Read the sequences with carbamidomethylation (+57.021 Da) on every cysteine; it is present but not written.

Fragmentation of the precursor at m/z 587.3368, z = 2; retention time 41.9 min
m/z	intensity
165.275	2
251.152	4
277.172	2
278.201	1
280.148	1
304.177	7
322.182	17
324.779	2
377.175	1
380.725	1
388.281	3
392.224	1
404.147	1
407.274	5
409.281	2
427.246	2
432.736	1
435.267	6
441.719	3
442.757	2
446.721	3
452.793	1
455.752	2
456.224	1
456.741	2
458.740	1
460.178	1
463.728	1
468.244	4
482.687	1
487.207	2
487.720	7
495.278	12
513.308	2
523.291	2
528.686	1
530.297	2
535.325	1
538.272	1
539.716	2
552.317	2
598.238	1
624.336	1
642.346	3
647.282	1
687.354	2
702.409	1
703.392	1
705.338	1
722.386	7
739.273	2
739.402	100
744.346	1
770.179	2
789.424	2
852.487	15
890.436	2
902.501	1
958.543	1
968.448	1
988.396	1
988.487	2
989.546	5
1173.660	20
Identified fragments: 739.40 y6; 1173.66 precursor; 322.18 b3; 852.49 y7; 495.28 y8(2+); 722.39 y6-17; 304.18 b3-18; 435.27 b4; 407.27 a4; 989.55 y8; 468.24 int(IPEQ); 642.35 y5; 513.31 y4; 789.42 b7; 442.76 b8-18(2+); 624.34 y5-18; 902.50 b8
Match: ALHIPEQLPR 99%
PTMs: none; Chemical formula: C53H88N16O14; Calculated monoisotopic mass: 1172.6666 Da; Mass error: -6.4 ppm; Explained intensity: 72%; Bond coverage: 7 of 9; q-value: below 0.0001; Precursor neutral mass: 1172.659 Da; Order taken from the database: A1-L2, P9-R10

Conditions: The analysed material came from Bos taurus. Enzymatic digestion was performed using trypsin. The instrument in this experiment was timsTOF Pro.